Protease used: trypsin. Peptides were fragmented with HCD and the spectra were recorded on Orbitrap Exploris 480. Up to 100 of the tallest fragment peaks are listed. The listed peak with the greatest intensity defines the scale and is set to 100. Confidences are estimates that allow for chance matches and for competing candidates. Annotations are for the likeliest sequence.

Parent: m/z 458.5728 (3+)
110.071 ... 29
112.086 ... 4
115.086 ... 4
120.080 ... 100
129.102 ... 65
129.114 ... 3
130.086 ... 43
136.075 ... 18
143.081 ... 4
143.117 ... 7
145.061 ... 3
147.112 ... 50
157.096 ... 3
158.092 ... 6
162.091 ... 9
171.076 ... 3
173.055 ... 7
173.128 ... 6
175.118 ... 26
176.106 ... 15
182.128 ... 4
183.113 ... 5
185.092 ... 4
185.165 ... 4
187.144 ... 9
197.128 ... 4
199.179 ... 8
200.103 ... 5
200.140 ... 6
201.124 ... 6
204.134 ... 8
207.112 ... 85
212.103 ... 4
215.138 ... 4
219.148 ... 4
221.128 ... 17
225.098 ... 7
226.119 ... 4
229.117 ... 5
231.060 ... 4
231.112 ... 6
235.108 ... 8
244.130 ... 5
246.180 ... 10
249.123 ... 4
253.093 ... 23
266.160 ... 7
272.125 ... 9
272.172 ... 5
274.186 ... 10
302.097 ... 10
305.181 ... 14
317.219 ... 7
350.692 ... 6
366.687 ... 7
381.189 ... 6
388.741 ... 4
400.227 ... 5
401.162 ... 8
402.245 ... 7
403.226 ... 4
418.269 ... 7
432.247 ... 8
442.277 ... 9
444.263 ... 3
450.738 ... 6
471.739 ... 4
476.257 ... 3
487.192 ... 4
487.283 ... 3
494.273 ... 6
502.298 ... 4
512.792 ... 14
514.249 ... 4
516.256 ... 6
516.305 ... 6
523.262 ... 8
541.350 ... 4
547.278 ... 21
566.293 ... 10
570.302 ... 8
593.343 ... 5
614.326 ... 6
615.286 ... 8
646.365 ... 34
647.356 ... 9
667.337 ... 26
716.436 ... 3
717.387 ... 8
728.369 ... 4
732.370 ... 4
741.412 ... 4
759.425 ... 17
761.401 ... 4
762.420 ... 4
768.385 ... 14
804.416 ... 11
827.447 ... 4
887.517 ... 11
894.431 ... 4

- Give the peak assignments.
  147.11 -> y1 +K | 246.18 -> y2 +V | 317.22 -> y3 +A | 432.25 -> y4 +D | 547.28 -> y5 +D | 759.43 -> y7 +LV | 887.52 -> y8 +K | 444.26 -> y8²⁺ | 512.79 -> y9²⁺ +H | 570.30 -> y10²⁺ +D | 235.11 -> b2 +SF | 487.19 -> b4 +DH | 615.29 -> b5 +K | 728.37 -> b6 +L | 827.45 -> b7 +V | 471.74 -> b8²⁺ +D | 129.10 -> y1-H2O | 130.09 -> y1-NH3 | 741.41 -> y7-H2O | 207.11 -> a2 | 225.10 -> internal-DH-CO | 231.06 -> internal-DD | 253.09 -> internal-DH | 266.16 -> internal-HK | 302.10 -> internal-DDA | 381.19 -> internal-DHK | 494.27 -> internal-DHKL | 110.07 -> immonium H | 120.08 -> immonium F

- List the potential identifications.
  SFDHKLVDDAVK (confidence 99%)

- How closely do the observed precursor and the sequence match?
  The theoretical value, m/z 458.5735, yields a relative error of -1.5 ppm.

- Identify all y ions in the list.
  y1, y2, y3, y4, y5, y7, y8, y9 and y10.

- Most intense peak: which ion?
  What appears at m/z 120.080 is immonium F, namely the immonium ion of phenylalanine.